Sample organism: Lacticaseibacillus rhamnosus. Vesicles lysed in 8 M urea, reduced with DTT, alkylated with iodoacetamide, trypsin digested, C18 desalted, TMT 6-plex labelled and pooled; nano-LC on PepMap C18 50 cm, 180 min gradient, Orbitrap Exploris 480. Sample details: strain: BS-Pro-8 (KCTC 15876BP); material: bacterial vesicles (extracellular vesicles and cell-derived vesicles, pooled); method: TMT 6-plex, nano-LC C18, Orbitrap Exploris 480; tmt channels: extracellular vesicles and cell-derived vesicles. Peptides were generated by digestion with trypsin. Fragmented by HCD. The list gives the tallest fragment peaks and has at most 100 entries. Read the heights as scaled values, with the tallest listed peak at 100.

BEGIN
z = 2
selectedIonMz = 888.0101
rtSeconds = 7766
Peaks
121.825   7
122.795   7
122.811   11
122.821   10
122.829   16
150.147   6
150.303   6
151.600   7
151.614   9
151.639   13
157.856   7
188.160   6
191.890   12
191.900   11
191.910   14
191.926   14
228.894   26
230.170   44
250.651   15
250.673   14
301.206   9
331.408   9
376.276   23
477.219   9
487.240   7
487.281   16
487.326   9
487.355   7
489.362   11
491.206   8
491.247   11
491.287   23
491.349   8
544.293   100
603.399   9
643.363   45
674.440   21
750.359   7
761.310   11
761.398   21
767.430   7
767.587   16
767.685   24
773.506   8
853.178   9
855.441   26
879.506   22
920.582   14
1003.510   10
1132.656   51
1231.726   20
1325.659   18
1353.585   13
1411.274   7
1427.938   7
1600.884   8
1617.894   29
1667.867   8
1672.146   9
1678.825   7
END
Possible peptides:
- (+229.16)-AQDVPDFVANLK(+229.16)	99%
Calculated monoisotopic mass: 1774.0031 Da; Precursor mass error: +1.4 ppm; Share of listed intensity explained: 43%; Cleavages seen: 9 of 11; Neutral mass: 1774.006 Da
Marked peaks:
- 376.28: y1
- 489.36: y2
- 603.40: y3
- 674.44: y4
- 773.51: y5
- 920.58: y6
- 1132.66: y8
- 1231.73: y9
- 301.21: b1
- 544.29: b3
- 643.36: b4
- 855.44: b6
- 879.51: precursor-NH3^2
- 230.17: intact tag